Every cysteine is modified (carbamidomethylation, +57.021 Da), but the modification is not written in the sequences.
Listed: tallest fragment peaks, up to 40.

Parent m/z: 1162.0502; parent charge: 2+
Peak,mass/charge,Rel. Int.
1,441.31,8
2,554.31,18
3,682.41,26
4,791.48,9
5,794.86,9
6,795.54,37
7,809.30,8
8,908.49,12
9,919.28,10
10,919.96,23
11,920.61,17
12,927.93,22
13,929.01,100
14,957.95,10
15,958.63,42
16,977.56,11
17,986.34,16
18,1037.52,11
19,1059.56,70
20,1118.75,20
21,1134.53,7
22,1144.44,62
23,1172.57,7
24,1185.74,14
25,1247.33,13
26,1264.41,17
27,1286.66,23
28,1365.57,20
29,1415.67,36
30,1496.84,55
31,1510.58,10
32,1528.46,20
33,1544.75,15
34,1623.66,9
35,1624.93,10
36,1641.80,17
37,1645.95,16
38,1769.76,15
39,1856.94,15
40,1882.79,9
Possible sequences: {"GFFDPNTEENLTYLQLMER[+6.0201]": 0.99}
Precursor error: -3.2 ppm
Intensity explained: 68%
From protein: Plectin (Plec, Q9QXS1)
Location: 4233-4251
Measured neutral mass: 2322.086 Da
Order not fixed by the main ion series: G1-F3, P5-N6, M17-R19
Matched peaks:
441.31  y3
554.31  y4
682.41  y5
795.54  y6
958.63  y7
1059.56  y8
1172.57  y9
1286.66  y10
1415.67  y11
1544.75  y12
1645.95  y13
1856.94  y15
929.01  y15++
986.34  y16++
908.49  b8
1037.52  b9
1264.41  b11
1365.57  b12
1641.80  b14
1769.76  b15
1882.79  b16
919.96  y15-H2O++
977.56  y16-H2O++
1134.53  b10-NH3
1510.58  b13-H2O
1623.66  b14-H2O

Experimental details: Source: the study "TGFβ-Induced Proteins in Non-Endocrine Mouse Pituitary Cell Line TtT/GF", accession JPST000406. The sample originates from Mus musculus. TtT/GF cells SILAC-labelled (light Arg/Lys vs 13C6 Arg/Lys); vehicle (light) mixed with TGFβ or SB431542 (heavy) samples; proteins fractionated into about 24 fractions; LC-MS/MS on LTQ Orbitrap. The sample: strain: TtT/GF; material: cultured cells; silac mix: vehicle (light) and TGFβ (heavy); fraction: fraction 2. Digestion protease: trypsin. Measured on LTQ Orbitrap. Fragments were measured at unit resolution, so match them within 0.5 m/z.